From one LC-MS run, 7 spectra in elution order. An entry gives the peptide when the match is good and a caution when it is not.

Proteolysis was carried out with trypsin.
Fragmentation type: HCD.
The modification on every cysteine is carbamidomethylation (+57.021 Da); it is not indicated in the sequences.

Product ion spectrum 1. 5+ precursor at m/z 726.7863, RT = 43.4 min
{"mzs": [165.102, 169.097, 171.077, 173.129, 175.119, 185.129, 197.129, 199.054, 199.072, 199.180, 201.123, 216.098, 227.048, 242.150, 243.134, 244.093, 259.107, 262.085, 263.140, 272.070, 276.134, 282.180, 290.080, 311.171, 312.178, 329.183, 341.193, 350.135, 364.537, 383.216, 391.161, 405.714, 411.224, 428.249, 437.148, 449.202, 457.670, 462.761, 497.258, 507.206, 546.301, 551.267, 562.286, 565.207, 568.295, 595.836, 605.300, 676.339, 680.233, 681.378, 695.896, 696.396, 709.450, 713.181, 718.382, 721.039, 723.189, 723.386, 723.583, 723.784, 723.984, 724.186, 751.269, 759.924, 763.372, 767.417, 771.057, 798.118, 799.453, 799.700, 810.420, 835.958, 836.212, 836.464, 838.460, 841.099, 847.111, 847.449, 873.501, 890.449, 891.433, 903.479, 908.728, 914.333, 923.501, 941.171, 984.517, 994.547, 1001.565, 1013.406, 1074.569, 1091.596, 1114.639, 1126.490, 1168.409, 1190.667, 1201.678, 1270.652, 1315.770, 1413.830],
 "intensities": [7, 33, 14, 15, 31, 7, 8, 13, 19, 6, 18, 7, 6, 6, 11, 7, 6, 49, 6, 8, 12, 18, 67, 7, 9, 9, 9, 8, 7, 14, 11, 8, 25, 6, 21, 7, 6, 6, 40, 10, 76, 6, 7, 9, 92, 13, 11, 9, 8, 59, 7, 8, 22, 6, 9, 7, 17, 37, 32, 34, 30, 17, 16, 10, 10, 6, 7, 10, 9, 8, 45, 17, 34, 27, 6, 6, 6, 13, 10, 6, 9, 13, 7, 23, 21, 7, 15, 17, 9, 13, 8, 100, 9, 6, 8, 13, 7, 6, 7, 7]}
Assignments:
m/z 169.097: int(PA)
m/z 173.129: int(LS-CO)
m/z 175.119: y1
m/z 185.129: int(AL)
m/z 197.129: int(VP)
m/z 201.123: int(LS)
m/z 216.098: int(QS)
m/z 242.150: int(IQ)
m/z 243.134: int(LE)
m/z 244.093: int(QD)
m/z 262.085: a2
m/z 263.140: int(YV)
m/z 272.070: b2-H2O
m/z 276.134: y5-NH3^2
m/z 282.180: int(PAL)
m/z 290.080: b2
m/z 311.171: int(SIQ-H2O)
m/z 312.178: y2
m/z 329.183: int(SIQ)
m/z 341.193: y6^2
m/z 350.135: int(DAY)
m/z 364.537: y10^3
m/z 383.216: y3
m/z 391.161: int(FQD)
m/z 405.714: y7^2
m/z 411.224: int(PALE)
m/z 428.249: int(QSIV)
m/z 437.148: b3
m/z 449.202: int(DAYV)
m/z 497.258: y4
m/z 546.301: y10^2
m/z 551.267: y5-NH3
m/z 565.207: b4
m/z 568.295: y5
m/z 595.836: y11^2
m/z 680.233: b5
m/z 681.378: y6
m/z 695.896: y13^2
m/z 696.396: y13^2 iso1
m/z 723.189: precursor-H2O^5
m/z 723.386: precursor-NH3^5
m/z 723.583: precursor-NH3^5 iso1
m/z 723.784: precursor-NH3^5 iso2
m/z 723.984: precursor-NH3^5 iso3
m/z 751.269: b6
m/z 759.924: y14^2
m/z 810.420: y7
m/z 847.111: b22^3
m/z 847.449: b22^3 iso1
m/z 914.333: b7
m/z 923.501: y8
m/z 994.547: y9
m/z 1013.406: b8
m/z 1074.569: y10-NH3
m/z 1091.596: y10
m/z 1126.490: b9
m/z 1190.667: y11
Possible identities: {"CEFQDAYVLLSEKKISSIQSIVPALEIANAHR": "near certain"}
Chemical formula: C161H261N43O50S | Calculated monoisotopic mass: 3628.8923 Da | Precursor error: +0.8 ppm | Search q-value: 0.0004 | Neutral mass: 3628.895 Da

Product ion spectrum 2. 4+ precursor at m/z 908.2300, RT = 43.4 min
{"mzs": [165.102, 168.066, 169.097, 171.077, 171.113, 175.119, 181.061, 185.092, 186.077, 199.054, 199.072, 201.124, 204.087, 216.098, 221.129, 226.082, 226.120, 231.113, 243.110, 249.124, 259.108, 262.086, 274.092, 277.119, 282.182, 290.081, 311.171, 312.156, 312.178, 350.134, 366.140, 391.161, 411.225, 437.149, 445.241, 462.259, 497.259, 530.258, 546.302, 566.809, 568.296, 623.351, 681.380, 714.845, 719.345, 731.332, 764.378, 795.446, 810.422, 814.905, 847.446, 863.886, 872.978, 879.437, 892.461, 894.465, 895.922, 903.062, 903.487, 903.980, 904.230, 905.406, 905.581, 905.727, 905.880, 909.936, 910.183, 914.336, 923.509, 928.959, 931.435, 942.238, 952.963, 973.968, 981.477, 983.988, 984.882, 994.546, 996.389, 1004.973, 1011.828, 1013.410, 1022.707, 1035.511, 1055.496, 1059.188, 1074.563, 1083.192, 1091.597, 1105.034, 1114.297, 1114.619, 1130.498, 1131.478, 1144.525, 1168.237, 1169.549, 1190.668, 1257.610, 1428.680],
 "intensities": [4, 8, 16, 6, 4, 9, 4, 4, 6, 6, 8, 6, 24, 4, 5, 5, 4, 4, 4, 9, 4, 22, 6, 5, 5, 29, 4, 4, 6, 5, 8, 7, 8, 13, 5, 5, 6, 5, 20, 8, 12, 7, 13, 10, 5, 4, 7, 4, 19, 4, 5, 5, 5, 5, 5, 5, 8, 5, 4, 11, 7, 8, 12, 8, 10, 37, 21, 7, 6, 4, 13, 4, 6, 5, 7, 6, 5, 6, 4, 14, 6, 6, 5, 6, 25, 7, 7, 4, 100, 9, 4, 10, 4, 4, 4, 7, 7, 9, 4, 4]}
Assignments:
m/z 175.119: y1
m/z 262.086: a2
m/z 282.182: int(PAL)
m/z 290.081: b2
m/z 312.178: y2
m/z 350.134: int(DAY)
m/z 391.161: int(FQD)
m/z 411.225: int(PALE)
m/z 437.149: b3
m/z 462.259: y8^2
m/z 497.259: y4
m/z 546.302: y10^2
m/z 568.296: y5
m/z 681.380: y6
m/z 810.422: y7
m/z 903.980: precursor-NH3^4
m/z 904.230: precursor-NH3^4 iso1
m/z 914.336: b7
m/z 923.509: y8
m/z 994.546: y9
m/z 1013.410: b8
m/z 1074.563: y10-NH3
m/z 1091.597: y10
m/z 1190.668: y11
Possible identities: {"CEFQDAYVLLSEKKISSIQSIVPALEIANAHR": "very likely"}
Chemical formula: C161H261N43O50S | Calculated monoisotopic mass: 3628.8923 Da | Precursor error: -0.4 ppm | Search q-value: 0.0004 | Neutral mass: 3628.891 Da

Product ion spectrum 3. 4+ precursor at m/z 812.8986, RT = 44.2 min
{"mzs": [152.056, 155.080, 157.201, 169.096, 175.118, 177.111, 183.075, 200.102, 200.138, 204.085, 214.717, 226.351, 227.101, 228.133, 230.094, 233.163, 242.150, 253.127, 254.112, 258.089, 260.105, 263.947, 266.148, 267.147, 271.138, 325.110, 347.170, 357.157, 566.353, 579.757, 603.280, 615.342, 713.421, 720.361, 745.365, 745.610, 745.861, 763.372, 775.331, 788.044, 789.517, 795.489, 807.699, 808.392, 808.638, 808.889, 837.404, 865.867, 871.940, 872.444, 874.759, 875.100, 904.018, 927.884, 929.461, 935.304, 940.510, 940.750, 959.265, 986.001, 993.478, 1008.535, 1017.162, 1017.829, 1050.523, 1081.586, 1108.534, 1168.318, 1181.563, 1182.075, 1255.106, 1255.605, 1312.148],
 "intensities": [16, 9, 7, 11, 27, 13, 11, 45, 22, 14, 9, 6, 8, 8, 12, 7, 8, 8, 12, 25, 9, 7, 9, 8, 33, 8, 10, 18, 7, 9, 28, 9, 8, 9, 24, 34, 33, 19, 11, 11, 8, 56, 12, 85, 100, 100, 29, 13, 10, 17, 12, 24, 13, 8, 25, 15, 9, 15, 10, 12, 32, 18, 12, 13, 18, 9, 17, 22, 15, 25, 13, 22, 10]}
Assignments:
m/z 175.118: y1
m/z 183.075: b2-NH3
m/z 200.102: b2
m/z 253.127: b3-H2O
m/z 254.112: b3-NH3
m/z 271.138: b3
m/z 357.157: int(PCV)
m/z 603.280: y7
m/z 745.365: y29^4
m/z 745.610: y29^4 iso1
m/z 745.861: y29^4 iso2
m/z 763.372: y17-NH3^2
m/z 775.331: y9
m/z 788.044: y24^3
m/z 808.392: precursor-H2O^4
m/z 808.638: precursor-NH3^4
m/z 808.889: precursor-NH3^4 iso1
m/z 871.940: y19^2
m/z 872.444: y19^2 iso1
m/z 874.759: y26^3
m/z 875.100: y26^3 iso1
m/z 929.461: y20^2
m/z 986.001: y21^2
m/z 993.478: y29^3
m/z 1017.162: y30^3
m/z 1050.523: y22^2
m/z 1181.563: y24^2
m/z 1255.106: y25^2
m/z 1255.605: y25^2 iso1
Possible identities: {"QAAPCVLFFDELDSIAKARGGNIGDGGGAADR": "very likely"}
Chemical formula: C138H218N42O47S | Calculated monoisotopic mass: 3247.5680 Da | Precursor error: -0.8 ppm | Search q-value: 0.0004 | Neutral mass: 3247.565 Da

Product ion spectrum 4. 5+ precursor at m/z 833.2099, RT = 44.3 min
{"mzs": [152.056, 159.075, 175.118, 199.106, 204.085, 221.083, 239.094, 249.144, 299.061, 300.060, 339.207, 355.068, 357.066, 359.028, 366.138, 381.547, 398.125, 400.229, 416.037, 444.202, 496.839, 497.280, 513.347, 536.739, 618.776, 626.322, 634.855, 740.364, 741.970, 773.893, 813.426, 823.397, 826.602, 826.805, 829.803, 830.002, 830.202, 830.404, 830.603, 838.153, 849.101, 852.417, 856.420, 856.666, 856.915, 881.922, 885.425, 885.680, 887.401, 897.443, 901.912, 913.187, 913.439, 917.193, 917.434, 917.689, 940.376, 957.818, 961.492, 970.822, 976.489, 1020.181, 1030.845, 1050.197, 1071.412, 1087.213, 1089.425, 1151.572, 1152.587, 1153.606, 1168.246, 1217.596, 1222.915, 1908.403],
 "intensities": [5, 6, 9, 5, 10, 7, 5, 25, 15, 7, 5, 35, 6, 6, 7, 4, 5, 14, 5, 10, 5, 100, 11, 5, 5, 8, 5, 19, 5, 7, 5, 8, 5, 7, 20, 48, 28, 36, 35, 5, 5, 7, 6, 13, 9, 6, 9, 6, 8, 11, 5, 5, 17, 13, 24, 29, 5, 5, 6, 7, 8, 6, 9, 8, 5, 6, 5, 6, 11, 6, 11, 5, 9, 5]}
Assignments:
m/z 159.075: a2
m/z 175.118: y1
m/z 249.144: y5^2
m/z 398.125: b4-H2O
m/z 400.229: y4
m/z 444.202: y8^2
m/z 497.280: y5
m/z 536.739: y10^2
m/z 626.322: y6
m/z 740.364: y7
m/z 823.397: y8-CH4SO
m/z 829.803: precursor-NH3^5
m/z 830.002: precursor-NH3^5 iso1
m/z 830.202: precursor-NH3^5 iso2
m/z 830.404: precursor-NH3^5 iso3
m/z 887.401: y8
m/z 940.376: b8-H2O
m/z 976.489: b27^3
m/z 1030.845: b28^3
m/z 1071.412: b9-H2O
m/z 1089.425: b9
Possible identities: {"EGNDLYHEMIESGVINLKDATSKVALVYGQM[Oxidation]NEPPGAR": "toss-up"}
Neutral mass: 4161.013 Da

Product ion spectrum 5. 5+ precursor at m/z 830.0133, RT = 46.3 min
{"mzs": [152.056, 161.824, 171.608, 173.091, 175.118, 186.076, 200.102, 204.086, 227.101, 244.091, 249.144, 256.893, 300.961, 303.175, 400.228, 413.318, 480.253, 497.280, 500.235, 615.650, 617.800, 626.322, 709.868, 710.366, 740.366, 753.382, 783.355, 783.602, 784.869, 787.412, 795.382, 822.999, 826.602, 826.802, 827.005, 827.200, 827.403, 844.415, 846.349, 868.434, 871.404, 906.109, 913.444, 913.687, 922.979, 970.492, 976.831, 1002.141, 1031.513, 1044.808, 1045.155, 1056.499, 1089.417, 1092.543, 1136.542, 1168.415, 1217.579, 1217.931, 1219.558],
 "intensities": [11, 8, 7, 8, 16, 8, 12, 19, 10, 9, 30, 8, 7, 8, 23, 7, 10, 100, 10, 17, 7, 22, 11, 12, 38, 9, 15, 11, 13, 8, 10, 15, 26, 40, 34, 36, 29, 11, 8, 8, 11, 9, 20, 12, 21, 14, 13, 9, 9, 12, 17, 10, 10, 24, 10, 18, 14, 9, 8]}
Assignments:
m/z 175.118: y1
m/z 249.144: y5^2
m/z 303.175: y3
m/z 400.228: y4
m/z 480.253: y5-NH3
m/z 497.280: y5
m/z 500.235: y9^2
m/z 626.322: y6
m/z 740.366: y7
m/z 826.602: precursor-NH3^5
m/z 826.802: precursor-NH3^5 iso1
m/z 827.005: precursor-NH3^5 iso2
m/z 827.200: precursor-NH3^5 iso3
m/z 871.404: y8
m/z 1089.417: b9
m/z 1092.543: b30^3
Possible identities: {"EGNDLYHEMIESGVINLKDATSKVALVYGQMNEPPGAR": "very likely"}
Chemical formula: C179H285N49O60S2 | Calculated monoisotopic mass: 4145.0198 Da | Precursor error: +2.5 ppm | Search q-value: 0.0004 | Neutral mass: 4145.030 Da

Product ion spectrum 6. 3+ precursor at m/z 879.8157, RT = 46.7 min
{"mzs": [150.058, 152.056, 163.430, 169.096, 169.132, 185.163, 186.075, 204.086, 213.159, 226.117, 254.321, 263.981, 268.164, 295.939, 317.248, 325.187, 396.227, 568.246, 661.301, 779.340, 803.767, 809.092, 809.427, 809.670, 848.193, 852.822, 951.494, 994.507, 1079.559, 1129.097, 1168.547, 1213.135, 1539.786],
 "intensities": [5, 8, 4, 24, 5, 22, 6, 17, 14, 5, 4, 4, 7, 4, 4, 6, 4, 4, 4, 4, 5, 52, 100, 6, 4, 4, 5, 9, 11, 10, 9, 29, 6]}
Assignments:
m/z 185.163: a2
m/z 213.159: b2
m/z 268.164: int(PAV)
m/z 325.187: int(PAVG)
m/z 809.092: y22^3
m/z 809.427: y22^3 iso1
m/z 994.507: y17^2
m/z 1079.559: y19^2
m/z 1129.097: y20^2
m/z 1213.135: y22^2
m/z 1539.786: y13
Possible identities: {"VLPAVGISYVVYENMKQTLGVTQK": "toss-up"}
Neutral mass: 2636.425 Da

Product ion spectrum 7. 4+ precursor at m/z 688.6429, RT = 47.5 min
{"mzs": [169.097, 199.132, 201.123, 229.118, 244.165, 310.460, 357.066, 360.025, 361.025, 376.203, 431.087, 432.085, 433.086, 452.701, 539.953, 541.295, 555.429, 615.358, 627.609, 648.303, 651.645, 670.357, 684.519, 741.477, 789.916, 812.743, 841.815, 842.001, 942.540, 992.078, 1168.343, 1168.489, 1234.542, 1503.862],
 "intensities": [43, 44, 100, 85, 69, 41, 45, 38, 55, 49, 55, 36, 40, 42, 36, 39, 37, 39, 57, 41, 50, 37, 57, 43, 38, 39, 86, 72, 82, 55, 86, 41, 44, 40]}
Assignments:
m/z 201.123: a2
m/z 229.118: b2
m/z 244.165: y2
m/z 541.295: int(PAVSSV)
m/z 615.358: y12^2
m/z 841.815: y25^3
m/z 842.001: y16^2
m/z 942.540: y18^2
m/z 992.078: y19^2
Possible identities: {"VEPAVSSVVNSIQVLTSKAAILETAPK": "toss-up"}
Neutral mass: 2750.542 Da